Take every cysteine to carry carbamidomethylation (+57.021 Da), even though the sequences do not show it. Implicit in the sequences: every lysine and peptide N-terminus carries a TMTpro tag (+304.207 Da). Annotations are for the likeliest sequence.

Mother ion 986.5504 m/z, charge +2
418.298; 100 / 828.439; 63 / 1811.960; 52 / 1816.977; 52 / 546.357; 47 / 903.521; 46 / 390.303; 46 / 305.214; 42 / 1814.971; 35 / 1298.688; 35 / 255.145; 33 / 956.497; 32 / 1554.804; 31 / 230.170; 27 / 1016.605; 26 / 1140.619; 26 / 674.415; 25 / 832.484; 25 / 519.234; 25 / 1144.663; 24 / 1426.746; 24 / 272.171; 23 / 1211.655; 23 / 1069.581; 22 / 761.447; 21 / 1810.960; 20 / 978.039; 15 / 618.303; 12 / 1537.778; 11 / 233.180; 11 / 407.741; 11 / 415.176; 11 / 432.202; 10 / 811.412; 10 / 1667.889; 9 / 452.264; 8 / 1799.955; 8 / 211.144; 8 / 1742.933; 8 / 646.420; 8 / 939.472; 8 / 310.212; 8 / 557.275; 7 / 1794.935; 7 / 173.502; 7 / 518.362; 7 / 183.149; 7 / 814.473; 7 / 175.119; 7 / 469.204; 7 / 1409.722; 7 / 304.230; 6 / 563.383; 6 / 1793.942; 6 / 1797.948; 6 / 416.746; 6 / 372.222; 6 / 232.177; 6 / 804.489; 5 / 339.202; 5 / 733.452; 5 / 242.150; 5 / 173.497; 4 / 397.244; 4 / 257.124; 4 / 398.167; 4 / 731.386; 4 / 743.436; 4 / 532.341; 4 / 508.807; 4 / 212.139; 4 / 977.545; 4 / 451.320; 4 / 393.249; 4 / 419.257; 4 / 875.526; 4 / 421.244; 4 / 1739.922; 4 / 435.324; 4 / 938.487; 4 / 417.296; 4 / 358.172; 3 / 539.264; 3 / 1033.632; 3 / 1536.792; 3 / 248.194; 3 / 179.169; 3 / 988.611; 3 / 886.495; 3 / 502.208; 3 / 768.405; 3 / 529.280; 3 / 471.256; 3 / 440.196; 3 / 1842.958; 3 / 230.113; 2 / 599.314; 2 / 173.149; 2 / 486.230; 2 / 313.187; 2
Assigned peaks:
  175.119 y1+
  183.149 internal PL-CO
  211.144 internal PL
  230.113 internal SAA
  242.150 internal IQ
  255.145 y2-NH3+
  257.124 internal QQ
  272.171 y2+
  305.214 intact tag
  310.212 internal PLV
  313.187 internal AIQ
  339.202 internal IQP
  358.172 internal QSAA
  390.303 a1+
  397.244 internal PLVS
  415.176 y3-NH3+
  418.298 b1+
  432.202 y3+
  502.208 y4-NH3+
  518.362 a2+
  519.234 y4+
  546.357 b2+
  557.275 internal PLVSC
  618.303 y5+
  646.420 a3+
  674.415 b3+
  731.386 y6+
  733.452 a4+
  743.436 b4-H2O+
  761.447 b4+
  804.489 a5+
  811.412 y7-NH3+
  814.473 b5-H2O+
  828.439 y7+
  832.484 b5+
  875.526 a6+
  886.495 b6-NH3+
  903.521 b6+
  938.487 y8-H2O+
  939.472 y8-NH3+
  956.497 y8+
  977.545 parent-H2O++
  978.039 parent-NH3++
  988.611 a7+
  1016.605 b7+
  1069.581 y9+
  1140.619 y10+
  1144.663 b8+
  1211.655 y11+
  1298.688 y12+
  1409.722 y13-NH3+
  1426.746 y13+
  1536.792 y14-H2O+
  1537.778 y14-NH3+
  1554.804 y14+
Top candidate: LQQSAAIQPLVSCPR 0.99
PTMs: only the fixed ones
Chemical formula: C79[13C]7H147N23[15N]2O25S
Error: -1.7 ppm
Explained intensity: 71%
Bond coverage: 14 of 14
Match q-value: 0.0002
Organism: Rattus norvegicus
Observed mass: 1971.086 Da
Stretches of unproven order: none

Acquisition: The sample was taken from Rattus norvegicus. Proteolytic enzyme: trypsin. Data were collected with HCD fragmentation on Orbitrap Fusion.